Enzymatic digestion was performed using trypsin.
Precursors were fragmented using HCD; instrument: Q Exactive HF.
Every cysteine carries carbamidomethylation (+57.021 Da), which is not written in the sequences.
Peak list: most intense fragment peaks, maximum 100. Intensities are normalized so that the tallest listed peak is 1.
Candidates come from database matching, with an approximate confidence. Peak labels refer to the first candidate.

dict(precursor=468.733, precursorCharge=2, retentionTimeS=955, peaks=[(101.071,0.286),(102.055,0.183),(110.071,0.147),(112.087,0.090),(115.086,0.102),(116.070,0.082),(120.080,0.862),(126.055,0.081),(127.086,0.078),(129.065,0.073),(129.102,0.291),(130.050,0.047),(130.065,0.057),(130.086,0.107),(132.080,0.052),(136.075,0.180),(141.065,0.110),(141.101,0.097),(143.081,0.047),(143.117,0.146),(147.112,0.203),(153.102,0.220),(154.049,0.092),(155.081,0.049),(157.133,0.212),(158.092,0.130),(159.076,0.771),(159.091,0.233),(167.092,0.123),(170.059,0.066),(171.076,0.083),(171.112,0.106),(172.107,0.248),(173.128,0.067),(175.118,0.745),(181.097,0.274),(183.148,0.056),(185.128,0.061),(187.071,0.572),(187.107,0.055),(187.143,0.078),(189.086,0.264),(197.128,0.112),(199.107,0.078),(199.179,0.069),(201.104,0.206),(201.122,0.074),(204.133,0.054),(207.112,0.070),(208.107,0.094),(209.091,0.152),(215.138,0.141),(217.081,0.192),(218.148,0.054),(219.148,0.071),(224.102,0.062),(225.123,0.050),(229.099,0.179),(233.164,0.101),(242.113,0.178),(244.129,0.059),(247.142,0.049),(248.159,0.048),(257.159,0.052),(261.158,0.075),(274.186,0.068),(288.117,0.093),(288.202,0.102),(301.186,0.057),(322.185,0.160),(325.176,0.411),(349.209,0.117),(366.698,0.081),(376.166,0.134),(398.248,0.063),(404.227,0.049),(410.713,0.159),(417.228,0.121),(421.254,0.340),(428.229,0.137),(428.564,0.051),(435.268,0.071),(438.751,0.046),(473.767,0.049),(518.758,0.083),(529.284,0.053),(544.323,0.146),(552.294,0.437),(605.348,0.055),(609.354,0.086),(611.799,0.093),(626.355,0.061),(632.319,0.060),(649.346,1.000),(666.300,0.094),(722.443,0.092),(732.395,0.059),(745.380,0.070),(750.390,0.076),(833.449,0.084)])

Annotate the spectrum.
- immonium R-NH3, 112.087
- immonium F, 120.080
- y1-NH3, 158.092
- a2, 159.076
- y1, 175.118
- b2, 187.071
- y2-NH3, 257.159
- y2, 274.186
- b3, 288.117
- y5^2, 325.176
- y6-H2O^2, 366.698
- internal PMF, 376.166
- y3-NH3, 404.227
- y3, 421.254
- y4, 552.294
- y5-NH3, 632.319
- y5, 649.346
- y6, 750.390

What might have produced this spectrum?
#1 DATPMFVR | 0.99